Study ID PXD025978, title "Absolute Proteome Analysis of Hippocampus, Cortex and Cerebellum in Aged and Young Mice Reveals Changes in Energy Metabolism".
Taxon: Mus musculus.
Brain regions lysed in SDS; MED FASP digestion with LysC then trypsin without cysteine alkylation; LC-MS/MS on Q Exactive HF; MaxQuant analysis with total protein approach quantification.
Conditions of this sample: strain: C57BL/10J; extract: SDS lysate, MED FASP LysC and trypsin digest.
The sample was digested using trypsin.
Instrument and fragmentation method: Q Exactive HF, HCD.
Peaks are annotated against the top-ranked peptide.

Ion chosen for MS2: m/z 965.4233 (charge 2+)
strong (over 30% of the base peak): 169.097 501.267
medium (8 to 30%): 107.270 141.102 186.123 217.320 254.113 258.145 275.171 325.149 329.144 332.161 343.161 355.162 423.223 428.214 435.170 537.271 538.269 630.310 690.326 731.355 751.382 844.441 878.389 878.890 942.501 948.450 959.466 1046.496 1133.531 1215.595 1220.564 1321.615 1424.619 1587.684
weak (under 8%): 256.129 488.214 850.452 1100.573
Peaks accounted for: 141.102 int(PA-CO), 169.097 int(PA), 254.113 b3-H2O, 256.129 int(SPA), 258.145 y2-NH3, 275.171 y2, 325.149 b4-H2O, 332.161 int(PAY), 343.161 b4, 355.162 int(PEQ), 435.170 int(PAYC), 488.214 b5-H2O, 501.267 y4, 630.310 y5, 731.355 y6, 844.441 y7, 878.389 y16²⁺, 878.890 y16²⁺ 13C, 959.466 y8, 1046.496 y9, 1133.531 y10, 1220.564 y11, 1321.615 y12, 1424.619 y13, 1587.684 y14
Peptide: SSPAYCTSSSDITEPEQK
Chance of being right: 99%
Other candidates: n/a
Mods: none | Theoretical neutral mass: 1928.8310 Da | Share of listed intensity explained: 69% | Bond coverage: 13 of 17 | From protein: Ras/Rap GTPase-activating protein SynGAP (Syngap1, F6SEU4) | Residues: 816-833 | Order taken from the database: P3-A4, P15-E16, Q17-K18